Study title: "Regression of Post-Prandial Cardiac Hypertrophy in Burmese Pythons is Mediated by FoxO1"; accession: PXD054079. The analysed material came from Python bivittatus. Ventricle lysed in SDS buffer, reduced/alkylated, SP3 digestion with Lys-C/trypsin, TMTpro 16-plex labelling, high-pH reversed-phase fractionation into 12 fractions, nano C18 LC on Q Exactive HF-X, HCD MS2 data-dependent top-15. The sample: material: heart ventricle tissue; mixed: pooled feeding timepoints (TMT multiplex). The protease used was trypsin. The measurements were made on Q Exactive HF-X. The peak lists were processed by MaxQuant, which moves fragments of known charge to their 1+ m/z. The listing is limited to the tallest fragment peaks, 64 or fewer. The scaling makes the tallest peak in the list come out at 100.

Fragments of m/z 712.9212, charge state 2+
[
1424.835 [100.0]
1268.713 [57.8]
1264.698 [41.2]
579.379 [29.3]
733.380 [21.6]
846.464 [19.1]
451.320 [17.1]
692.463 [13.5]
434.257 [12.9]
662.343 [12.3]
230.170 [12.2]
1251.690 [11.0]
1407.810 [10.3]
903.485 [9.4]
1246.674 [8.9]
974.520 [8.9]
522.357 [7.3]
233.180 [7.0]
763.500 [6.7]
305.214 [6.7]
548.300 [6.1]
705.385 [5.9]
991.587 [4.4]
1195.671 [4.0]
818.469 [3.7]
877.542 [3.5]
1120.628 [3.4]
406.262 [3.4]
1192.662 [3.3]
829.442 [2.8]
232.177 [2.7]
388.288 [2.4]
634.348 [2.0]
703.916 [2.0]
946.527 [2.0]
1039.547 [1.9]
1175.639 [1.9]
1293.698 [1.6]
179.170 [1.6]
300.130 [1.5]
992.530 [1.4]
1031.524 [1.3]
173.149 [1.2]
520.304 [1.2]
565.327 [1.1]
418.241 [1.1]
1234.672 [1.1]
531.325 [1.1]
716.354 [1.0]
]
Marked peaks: 451.320 y1 | 522.357 y2 | 579.379 y3 | 692.463 y4 | 763.500 y5 | 877.542 y6 | 991.587 y7 | 434.257 b1 | 548.300 b2 | 662.343 b3 | 733.380 b4 | 846.464 b5 | 903.485 b6 | 974.520 b7 | 716.354 b4-NH3 | 829.442 b5-NH3 | 406.262 a1 | 520.304 a2 | 634.348 a3 | 705.385 a4 | 818.469 a5 | 946.527 a7 | 703.916 precursor-H2O²⁺ | 1424.835 precursor | 300.130 int. NNA | 305.214 whole tag
Leading candidate: [TMTpro]-ENNALGAK[TMTpro] (prob. 0.99)
Modified residues: a TMTpro tag on the N-terminus and a TMTpro tag on K8
Calculated mass: 1423.8280 Da
Explained intensity: 63%
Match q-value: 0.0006
Protein: Protein ADP-ribosylarginine hydrolase-like protein 1 isoform X1 (ADPRHL1, A0A9F5MPV3)
Residues: 25-32
Observed mass: 1423.828 Da
Order not shown by the fragments: none